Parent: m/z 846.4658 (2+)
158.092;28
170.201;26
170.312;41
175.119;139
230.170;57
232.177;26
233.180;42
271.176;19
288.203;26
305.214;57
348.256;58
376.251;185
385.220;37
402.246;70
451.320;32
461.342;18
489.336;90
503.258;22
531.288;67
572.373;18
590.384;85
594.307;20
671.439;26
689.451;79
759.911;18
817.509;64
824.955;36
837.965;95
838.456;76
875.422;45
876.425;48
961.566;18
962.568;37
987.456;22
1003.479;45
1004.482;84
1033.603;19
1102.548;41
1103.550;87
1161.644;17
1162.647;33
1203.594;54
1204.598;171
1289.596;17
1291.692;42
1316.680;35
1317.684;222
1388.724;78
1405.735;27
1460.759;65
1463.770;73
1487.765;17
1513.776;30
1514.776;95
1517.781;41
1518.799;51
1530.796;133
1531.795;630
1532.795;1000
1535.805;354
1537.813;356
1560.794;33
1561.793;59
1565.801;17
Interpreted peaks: y1 +R (175.119), y2 +L (288.203), y3 +N (402.246), y4 +E (531.288), y7 +SQE (875.422), y8 +Q (1003.479), y9 +V (1102.548), y10 +T (1203.594), y11 +L (1316.680), b1 +[+304.2071]-A (376.251), b2 +L (489.336), b3 +T (590.384), b4 +V (689.451), b5 +Q (817.509), b8 +SQE (1161.644), y1-NH3 (158.092), y2-NH3 (271.176), y3-NH3 (385.220), b3-H2O (572.373), b4-H2O (671.439), a1 (348.256), a2 (461.342), tag ion (305.214), y7 13C (876.425)
Call: [+304.2071]-ALTVQSQEENLR
Conf.: 0.99
Lower-ranked matches: none
Matched intensity: 24%; Backbone bonds with an ion: 9 of 11; From protein: Leukotriene A-4 hydrolase (Lta4h, P24527); Location: 40-51; Cleavage: one end was not made by the enzyme; Residues whose order the peaks leave open: S6-E8

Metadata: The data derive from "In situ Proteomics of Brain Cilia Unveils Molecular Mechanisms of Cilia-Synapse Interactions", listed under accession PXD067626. Derived from Mus musculus. Conditions of this sample: extract: streptavidin-enriched biotinylated proteins; fraction: fraction 3. The proteins had been digested by trypsin. For these spectra the fragmentation method was HCD.